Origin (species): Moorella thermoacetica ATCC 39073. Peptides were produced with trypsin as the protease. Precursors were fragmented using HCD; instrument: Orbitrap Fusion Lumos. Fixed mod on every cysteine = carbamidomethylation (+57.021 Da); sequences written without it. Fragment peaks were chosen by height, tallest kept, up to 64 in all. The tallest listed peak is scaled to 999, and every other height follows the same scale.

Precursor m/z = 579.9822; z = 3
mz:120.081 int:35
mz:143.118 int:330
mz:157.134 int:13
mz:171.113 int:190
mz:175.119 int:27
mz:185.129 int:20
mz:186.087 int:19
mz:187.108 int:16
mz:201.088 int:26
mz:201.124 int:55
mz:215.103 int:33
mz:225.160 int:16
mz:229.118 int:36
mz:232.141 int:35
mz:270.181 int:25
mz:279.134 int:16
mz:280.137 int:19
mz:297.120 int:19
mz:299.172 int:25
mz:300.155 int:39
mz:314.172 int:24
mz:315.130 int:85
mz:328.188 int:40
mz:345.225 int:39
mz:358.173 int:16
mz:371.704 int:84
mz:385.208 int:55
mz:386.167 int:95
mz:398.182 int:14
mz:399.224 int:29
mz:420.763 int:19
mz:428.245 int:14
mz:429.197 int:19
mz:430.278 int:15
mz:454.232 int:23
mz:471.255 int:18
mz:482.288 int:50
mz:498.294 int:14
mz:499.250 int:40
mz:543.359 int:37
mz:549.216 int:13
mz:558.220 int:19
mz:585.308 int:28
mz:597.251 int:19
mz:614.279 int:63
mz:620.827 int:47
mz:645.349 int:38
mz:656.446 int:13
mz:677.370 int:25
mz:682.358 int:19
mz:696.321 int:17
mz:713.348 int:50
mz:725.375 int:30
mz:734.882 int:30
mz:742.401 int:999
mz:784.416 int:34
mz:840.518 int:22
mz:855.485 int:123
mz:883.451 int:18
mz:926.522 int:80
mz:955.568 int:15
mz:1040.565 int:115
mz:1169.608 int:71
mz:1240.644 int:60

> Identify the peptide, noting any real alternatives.
AVVDIAENAIPYHLGR (99%)

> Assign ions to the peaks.
m/z 175.119: y(1)
m/z 232.141: y(2)
m/z 345.225: y(3)
m/z 482.288: y(4)
m/z 645.349: y(5)
m/z 742.401: y(6)
m/z 371.704: y(6)²⁺
m/z 855.485: y(7)
m/z 428.245: y(7)²⁺
m/z 926.522: y(8)
m/z 1040.565: y(9)
m/z 1169.608: y(10)
m/z 585.308: y(10)²⁺
m/z 1240.644: y(11)
m/z 620.827: y(11)²⁺
m/z 677.370: y(12)²⁺
m/z 734.882: y(13)²⁺
m/z 784.416: y(14)²⁺
m/z 171.113: b(2)
m/z 270.181: b(3)
m/z 385.208: b(4)
m/z 498.294: b(5)
m/z 883.451: b(9)
m/z 725.375: y(6)-NH3
m/z 143.118: a(2)
m/z 157.134: IA-CO internal
m/z 185.129: IA internal
m/z 186.087: NA internal
m/z 187.108: VD-CO internal
m/z 201.088: AE internal
m/z 201.124: DI-CO internal
m/z 215.103: VD internal
m/z 229.118: DI internal
m/z 297.120: AEN-H2O internal
m/z 299.172: NAI internal
m/z 300.155: DIA internal
m/z 314.172: VVD internal
m/z 315.130: AEN internal
m/z 328.188: VDI internal
m/z 386.167: AENA internal
m/z 398.182: PYH internal
m/z 399.224: VDIA internal
m/z 429.197: DIAE internal

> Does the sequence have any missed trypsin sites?
Zero missed sites.

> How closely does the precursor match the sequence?
The m/z calculates to 579.9809, so the error is +2.2 ppm.

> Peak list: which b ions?
b2, b3, b4, b5 and b9.

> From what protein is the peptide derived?
SLH domain-containing protein (Moth_2341, Q2RG12), residues 154 to 169.